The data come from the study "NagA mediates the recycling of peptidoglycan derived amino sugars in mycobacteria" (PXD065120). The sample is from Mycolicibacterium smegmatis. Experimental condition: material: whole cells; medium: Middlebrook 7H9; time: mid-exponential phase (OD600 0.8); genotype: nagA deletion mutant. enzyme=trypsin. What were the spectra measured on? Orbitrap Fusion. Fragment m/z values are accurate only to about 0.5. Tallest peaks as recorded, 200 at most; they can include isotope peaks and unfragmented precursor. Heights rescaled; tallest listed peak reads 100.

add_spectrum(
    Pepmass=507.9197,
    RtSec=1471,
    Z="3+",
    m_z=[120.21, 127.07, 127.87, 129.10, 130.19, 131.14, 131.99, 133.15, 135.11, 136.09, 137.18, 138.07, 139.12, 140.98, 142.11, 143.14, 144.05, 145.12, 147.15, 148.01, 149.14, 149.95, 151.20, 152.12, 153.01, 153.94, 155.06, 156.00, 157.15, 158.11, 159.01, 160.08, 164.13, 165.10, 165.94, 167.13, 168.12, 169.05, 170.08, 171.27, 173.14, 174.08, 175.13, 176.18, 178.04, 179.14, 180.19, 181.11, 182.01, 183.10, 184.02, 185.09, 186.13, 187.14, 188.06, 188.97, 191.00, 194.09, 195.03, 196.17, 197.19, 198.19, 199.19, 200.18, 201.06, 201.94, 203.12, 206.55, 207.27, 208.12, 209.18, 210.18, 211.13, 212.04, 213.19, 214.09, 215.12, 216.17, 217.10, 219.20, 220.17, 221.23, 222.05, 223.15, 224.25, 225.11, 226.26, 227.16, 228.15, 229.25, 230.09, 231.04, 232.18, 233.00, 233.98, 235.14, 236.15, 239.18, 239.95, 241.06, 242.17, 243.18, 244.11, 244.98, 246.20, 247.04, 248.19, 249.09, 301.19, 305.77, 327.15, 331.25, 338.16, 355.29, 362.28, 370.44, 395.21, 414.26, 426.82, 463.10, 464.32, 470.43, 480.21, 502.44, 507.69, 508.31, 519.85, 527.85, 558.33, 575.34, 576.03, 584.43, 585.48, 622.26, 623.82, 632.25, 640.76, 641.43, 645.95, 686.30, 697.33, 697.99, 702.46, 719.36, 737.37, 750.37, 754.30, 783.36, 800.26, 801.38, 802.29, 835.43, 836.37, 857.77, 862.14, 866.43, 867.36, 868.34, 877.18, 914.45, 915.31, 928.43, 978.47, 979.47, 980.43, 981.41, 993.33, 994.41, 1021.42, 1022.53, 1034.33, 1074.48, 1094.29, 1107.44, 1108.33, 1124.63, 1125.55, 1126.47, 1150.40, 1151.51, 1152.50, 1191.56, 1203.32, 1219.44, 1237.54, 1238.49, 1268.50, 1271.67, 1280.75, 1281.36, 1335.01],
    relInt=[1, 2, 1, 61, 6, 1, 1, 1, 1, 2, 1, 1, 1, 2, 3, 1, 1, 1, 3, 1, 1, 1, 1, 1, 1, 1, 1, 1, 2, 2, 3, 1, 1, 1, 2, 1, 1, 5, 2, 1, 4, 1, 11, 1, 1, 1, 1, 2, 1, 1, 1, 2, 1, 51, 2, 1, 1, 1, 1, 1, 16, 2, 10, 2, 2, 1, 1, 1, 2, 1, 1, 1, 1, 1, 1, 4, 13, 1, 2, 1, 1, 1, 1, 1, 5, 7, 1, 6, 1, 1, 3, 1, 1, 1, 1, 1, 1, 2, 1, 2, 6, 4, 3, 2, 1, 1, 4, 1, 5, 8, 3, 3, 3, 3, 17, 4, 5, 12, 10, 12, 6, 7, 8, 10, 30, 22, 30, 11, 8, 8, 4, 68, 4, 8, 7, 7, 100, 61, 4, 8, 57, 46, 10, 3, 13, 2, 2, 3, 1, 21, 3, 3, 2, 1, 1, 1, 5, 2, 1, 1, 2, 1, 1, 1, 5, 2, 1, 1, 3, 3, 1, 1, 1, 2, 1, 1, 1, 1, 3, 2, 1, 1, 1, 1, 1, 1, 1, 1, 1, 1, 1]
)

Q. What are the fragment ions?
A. 175.13 y1 +R, 331.25 y2 +R, 576.03 y9²⁺, 640.76 y10²⁺ +E, 697.33 y11²⁺ +L, 158.11 y1-NH3, 225.11 b2-H2O, 215.12 a2, 136.09 imm(Y), 159.01 imm(W)

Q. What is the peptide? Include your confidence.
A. ELEVGGEYQWRR [85%]; or something else [15%]

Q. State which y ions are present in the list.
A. y1, y2, y9, y10 and y11.

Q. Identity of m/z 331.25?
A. The peak at m/z 331.25 is assigned to y2, which represents the last 2 residues (RR), charge 1+.